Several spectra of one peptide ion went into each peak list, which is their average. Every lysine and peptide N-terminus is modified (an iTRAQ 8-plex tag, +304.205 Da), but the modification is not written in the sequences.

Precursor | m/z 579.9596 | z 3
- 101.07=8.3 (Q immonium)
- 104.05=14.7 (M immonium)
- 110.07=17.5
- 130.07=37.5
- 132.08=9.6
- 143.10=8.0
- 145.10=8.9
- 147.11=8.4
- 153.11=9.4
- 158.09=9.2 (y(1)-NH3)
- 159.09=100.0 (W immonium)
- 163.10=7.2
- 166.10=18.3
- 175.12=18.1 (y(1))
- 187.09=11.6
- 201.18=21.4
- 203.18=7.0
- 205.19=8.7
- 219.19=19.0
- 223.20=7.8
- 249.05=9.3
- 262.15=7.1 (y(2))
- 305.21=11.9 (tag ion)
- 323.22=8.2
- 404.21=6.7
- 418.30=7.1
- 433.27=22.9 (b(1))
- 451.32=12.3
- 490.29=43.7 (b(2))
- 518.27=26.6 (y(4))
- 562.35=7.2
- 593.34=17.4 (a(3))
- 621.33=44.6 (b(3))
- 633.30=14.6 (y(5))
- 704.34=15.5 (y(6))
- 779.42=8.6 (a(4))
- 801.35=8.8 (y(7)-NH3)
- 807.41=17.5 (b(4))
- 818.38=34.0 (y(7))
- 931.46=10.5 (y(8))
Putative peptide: QGMWLNADQQSR - confident
Intensity explained: 63%
Bonds covered: 10 of 11
Protein match: Aerobic glycerol-3-phosphate dehydrogenase (glpD, P13035)
Stretches of unproven order: none

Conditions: The sample originates from Escherichia coli. The spectra were recorded with HCD fragmentation.